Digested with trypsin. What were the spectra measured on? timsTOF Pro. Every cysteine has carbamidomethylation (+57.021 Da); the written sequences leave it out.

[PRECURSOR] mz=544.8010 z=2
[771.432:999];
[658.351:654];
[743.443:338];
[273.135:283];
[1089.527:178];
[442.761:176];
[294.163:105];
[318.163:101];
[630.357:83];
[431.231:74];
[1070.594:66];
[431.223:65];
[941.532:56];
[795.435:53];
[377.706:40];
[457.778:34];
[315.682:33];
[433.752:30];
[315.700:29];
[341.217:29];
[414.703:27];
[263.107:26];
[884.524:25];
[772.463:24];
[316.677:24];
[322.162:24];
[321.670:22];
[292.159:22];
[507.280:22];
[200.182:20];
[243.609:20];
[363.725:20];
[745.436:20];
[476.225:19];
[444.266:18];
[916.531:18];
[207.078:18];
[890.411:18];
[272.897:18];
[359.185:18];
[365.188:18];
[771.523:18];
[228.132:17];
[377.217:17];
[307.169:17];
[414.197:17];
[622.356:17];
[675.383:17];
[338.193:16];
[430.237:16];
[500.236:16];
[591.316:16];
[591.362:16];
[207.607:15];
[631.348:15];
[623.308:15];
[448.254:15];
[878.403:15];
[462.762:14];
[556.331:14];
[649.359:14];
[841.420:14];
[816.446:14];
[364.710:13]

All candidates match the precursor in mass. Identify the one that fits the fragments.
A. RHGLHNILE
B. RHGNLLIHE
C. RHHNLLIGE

Option C. Match counts for b and y ions: 3 for A, 3 for B and 10 for C.

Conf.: almost certain
Assigned peaks:
318.163 → y3
795.435 → y7
294.163 → b2
431.223 → b3
273.135 → b4++
658.351 → b5
771.432 → b6
884.524 → b7
442.761 → b7++
941.532 → b8
414.197 → b3-NH3
377.217 → b6-H2O++
377.706 → b6-NH3++
433.752 → b7-H2O++
462.762 → b8-NH3++
630.357 → a5
228.132 → int NL
341.217 → int NLL
365.188 → int HNL